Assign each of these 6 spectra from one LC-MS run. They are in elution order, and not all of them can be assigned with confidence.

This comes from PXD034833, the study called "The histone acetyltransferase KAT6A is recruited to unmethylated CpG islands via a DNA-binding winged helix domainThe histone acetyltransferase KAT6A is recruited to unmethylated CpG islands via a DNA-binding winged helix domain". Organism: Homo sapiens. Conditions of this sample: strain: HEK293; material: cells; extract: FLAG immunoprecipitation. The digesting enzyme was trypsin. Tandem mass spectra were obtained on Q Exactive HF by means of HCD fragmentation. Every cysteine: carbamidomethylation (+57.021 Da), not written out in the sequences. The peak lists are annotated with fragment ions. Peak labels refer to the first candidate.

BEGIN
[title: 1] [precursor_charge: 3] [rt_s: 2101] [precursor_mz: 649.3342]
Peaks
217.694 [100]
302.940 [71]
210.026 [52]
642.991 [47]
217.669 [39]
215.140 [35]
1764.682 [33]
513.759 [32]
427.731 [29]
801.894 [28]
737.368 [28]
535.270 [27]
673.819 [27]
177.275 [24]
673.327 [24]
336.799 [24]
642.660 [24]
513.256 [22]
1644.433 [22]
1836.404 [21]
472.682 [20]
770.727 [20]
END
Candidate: no peptide assigned
Precursor neutral mass: 1944.981 Da

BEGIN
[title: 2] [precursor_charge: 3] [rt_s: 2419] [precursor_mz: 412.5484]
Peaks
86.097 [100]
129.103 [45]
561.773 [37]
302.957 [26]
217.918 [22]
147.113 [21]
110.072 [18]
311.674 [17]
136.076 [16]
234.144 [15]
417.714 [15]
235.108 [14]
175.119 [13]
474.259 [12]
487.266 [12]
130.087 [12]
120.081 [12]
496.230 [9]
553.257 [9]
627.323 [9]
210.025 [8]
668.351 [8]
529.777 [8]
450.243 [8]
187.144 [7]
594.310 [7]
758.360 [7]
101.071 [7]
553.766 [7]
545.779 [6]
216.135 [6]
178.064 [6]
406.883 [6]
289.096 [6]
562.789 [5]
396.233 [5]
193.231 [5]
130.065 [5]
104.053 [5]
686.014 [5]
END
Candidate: no reliable match
Precursor neutral mass: 1234.623 Da

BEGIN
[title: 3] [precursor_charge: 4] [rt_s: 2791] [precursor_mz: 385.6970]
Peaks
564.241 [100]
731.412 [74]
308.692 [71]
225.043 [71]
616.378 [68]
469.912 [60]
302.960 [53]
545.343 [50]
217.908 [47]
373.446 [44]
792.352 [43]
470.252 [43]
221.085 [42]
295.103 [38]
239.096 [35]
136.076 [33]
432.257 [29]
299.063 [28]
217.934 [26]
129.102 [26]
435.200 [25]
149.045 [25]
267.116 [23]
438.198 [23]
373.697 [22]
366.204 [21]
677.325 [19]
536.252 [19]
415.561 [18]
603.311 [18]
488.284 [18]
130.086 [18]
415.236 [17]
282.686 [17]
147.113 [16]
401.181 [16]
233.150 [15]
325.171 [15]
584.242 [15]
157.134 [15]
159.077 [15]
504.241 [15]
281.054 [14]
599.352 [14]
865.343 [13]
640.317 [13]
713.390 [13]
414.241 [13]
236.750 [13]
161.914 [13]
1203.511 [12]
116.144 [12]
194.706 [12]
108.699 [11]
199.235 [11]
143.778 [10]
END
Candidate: no reliable match
Precursor neutral mass: 1538.759 Da

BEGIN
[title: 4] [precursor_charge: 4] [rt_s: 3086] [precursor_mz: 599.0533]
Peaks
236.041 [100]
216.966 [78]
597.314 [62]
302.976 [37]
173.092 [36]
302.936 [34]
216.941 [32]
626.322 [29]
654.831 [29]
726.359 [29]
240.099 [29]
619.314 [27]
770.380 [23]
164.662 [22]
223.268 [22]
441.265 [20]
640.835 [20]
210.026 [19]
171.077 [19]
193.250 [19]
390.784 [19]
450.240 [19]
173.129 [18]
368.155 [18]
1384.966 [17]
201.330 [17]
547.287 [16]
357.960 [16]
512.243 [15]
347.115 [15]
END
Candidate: no peptide assigned
Precursor neutral mass: 2392.184 Da

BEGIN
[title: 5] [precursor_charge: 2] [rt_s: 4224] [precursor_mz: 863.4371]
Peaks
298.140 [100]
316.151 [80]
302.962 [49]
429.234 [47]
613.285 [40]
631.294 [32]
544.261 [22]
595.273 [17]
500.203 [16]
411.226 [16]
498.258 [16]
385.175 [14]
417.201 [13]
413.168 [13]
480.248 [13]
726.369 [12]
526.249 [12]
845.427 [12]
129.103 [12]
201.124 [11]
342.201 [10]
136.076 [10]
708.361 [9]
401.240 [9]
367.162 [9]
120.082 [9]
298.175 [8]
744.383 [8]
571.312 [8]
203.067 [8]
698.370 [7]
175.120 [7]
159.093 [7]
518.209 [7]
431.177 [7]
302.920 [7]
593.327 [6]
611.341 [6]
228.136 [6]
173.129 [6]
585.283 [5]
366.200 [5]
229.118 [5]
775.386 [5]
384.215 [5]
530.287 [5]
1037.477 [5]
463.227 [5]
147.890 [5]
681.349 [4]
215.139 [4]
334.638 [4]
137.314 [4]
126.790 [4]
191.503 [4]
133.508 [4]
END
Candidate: no peptide assigned
Precursor neutral mass: 1724.860 Da

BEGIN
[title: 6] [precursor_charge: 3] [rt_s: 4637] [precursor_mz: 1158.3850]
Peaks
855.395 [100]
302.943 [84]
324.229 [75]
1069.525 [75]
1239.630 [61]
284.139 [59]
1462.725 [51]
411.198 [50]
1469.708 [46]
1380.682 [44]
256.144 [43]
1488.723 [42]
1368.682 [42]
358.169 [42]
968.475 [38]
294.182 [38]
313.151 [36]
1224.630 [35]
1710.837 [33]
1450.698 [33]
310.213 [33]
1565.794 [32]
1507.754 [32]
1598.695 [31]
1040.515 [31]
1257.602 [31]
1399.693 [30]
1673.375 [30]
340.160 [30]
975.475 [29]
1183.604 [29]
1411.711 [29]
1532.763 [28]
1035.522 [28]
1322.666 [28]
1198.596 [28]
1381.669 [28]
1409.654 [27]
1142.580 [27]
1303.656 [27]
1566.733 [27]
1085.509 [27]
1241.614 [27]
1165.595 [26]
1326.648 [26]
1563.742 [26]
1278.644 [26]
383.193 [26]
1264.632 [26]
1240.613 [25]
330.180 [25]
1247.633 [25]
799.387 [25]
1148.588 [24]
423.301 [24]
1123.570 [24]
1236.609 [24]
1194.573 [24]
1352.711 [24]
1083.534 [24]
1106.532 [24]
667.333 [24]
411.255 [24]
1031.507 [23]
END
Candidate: no peptide assigned
Precursor neutral mass: 3472.133 Da